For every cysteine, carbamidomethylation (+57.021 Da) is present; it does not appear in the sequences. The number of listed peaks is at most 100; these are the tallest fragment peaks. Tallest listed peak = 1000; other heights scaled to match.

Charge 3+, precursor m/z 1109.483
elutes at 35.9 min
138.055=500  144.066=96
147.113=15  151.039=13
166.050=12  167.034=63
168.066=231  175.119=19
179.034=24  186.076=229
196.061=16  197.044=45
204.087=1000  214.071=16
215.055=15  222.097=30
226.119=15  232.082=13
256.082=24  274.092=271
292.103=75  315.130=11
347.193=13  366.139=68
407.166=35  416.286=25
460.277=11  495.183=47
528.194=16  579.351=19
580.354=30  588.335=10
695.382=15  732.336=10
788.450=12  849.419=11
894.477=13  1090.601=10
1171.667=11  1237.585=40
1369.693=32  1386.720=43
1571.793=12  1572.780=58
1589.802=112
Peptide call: QELNNSLQLAEK carrying about 1940 Da of N-glycan of unsettled composition
Confidence: fairly high, 90%
Ion assignments:
| m/z | ion |
|---|---|
| 138.055 | ox HexNAc fragment |
| 144.066 | ox HexNAc fragment |
| 147.113 | y1 |
| 168.066 | ox HexNAc-2H2O |
| 186.076 | ox HexNAc-H2O |
| 204.087 | ox HexNAc |
| 347.193 | y3 |
| 366.139 | ox HexHexNAc |
| 460.277 | y4 |
| 528.194 | ox Hex2HexNAc |
| 588.335 | y5 |
| 788.450 | y7 |
| 1386.720 | Y0 |
| 1589.802 | Y1 |

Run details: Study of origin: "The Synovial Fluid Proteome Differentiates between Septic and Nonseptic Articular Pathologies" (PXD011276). Sample from Equus caballus. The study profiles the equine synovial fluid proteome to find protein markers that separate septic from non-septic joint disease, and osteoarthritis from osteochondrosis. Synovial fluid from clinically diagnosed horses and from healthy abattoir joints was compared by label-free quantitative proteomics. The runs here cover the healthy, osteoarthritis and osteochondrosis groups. Conditions of this sample: material: synovial fluid; health: healthy; collection: post mortem, abattoir; extract: ProteoMiner low-abundance protein enrichment, on-bead tryptic digest. Proteins were digested with trypsin. Instrument | Q Exactive.